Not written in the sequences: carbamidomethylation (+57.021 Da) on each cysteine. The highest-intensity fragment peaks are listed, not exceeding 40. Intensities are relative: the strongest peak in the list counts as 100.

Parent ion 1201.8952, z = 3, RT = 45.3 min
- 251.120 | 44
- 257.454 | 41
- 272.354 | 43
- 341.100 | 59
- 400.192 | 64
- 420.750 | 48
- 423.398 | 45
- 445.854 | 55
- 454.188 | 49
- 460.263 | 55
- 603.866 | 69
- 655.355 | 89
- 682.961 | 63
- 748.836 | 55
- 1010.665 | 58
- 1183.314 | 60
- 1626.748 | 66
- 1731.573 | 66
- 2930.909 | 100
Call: ENRPGYPGIAISDPSHLSCVSNDFGYDFVFSR, 60%; else anything else, 40%
Peak annotations:
655.36 → y(5)
400.19 → b(3)

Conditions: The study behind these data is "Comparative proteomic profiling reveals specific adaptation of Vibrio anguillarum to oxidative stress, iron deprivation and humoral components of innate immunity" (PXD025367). Organism: Vibrio anguillarum. Cleavage enzyme: trypsin. Tandem mass spectra were obtained on Q Exactive by means of HCD fragmentation.